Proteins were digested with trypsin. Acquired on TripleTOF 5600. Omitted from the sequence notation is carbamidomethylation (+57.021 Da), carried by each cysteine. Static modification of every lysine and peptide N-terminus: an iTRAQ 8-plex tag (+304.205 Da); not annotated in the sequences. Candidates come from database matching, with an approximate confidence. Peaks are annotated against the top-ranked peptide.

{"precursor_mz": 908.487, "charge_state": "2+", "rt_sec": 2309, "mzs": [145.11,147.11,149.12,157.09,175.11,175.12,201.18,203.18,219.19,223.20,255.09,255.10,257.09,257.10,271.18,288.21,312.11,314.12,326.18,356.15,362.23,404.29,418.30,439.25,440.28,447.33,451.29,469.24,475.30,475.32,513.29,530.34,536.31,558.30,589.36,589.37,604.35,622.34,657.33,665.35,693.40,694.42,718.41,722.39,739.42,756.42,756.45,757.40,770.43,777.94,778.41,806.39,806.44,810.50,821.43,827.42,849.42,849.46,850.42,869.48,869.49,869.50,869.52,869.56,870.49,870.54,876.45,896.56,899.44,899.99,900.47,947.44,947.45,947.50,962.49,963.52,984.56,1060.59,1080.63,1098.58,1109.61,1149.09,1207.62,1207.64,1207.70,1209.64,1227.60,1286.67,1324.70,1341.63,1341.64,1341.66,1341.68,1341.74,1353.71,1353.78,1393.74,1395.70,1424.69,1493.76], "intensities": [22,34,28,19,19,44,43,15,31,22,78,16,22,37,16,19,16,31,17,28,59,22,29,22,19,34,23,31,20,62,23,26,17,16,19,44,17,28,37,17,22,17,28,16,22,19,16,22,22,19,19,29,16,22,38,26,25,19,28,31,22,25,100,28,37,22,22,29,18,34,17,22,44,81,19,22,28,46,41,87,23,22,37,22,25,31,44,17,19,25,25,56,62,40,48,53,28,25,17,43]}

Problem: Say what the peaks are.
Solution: 1098.58 y10, 475.32 b2, 362.23 b1, 1341.66 y12, 175.12 y1, 1227.60 y11, 447.33 a2, 899.99 prec-NH3 2+, 356.15 internal PEE, 718.41 b4, 530.34 y4, 869.50 y7, 757.40 b5-H2O, 288.21 y2, 589.36 b3, 756.42 y6, 1286.67 b10, 271.18 y2-NH3

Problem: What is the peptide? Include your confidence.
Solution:
1) GINEGGDLPEELLR - 0.99

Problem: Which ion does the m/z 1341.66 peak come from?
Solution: Peak m/z 1341.66 -> y12: the last 12 residues (NEGGDLPEELLR), charge 1+.